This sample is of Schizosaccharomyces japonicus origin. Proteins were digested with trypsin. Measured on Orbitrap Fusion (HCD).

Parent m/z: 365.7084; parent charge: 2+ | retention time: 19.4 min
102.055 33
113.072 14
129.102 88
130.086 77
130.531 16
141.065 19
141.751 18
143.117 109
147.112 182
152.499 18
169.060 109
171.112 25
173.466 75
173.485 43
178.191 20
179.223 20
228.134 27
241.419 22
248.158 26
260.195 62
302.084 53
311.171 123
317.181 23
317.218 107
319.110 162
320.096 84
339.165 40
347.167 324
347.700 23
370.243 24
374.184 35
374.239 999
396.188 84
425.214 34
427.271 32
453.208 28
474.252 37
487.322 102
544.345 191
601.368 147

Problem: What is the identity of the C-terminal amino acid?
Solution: The residue is lysine (K).

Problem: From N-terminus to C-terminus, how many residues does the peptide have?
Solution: Its length is 8 residues.

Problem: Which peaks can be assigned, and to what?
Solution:
y1 +K	147.112
y2 +I	260.195
y3 +G	317.218
y4 +G	374.239
y5 +L	487.322
y6 +G	544.345
y7 +G	601.368
y1-H2O	129.102
y1-NH3	130.086
b2-H2O	169.060
b4-H2O	339.165
b5-H2O	396.188
b6-H2O	453.208
a1	102.055
internal-GL-CO	143.117
internal-GL	171.112
internal-GGL	228.134

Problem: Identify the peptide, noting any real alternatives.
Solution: EGGLGGIK
P(correct): 99%
Could also be: none found

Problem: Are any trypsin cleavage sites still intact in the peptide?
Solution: There are none.